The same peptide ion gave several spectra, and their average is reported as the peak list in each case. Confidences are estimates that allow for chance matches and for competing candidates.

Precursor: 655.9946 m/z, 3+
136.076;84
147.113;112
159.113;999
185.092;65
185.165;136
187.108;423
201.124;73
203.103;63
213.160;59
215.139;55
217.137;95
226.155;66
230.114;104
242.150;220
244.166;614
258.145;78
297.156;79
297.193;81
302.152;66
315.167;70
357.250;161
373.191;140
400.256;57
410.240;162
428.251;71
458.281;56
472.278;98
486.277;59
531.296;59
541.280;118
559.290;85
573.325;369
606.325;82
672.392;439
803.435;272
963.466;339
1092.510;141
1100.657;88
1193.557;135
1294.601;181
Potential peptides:
- SVAGLMITTEC(cam)MVTDLPK, probability 99%
Mods: carbamidomethylation on C11 | Elemental formula: C83H144N20O28S3 | Monoisotopic mass: 1964.9621 Da | Share of listed intensity explained: 78% | Organism: Escherichia coli
Interpreted peaks: y1 at 147.113 | y2 at 244.166 | y3 at 357.250 | y4 at 472.278 | y5 at 573.325 | y7 at 803.435 | y8 at 963.466 | y9 at 1092.510 | y10 at 1193.557 | b2 at 187.108 | b3 at 258.145 | b4 at 315.167 | b5 at 428.251 | b6 at 559.290 | y2-H2O at 226.155 | b4-H2O at 297.156 | b5-H2O at 410.240 | b6-H2O at 541.280 | a2 at 159.113 | a5 at 400.256 | a6 at 531.296 | int. TT-H2O at 185.092 | int. VT at 201.124 | int. TT at 203.103 | int. IT at 215.139 | int. AGL at 242.150 | int. GLM at 302.152 | int. AGLM at 373.191

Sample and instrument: Origin (species): Escherichia coli. Dissociation method: HCD.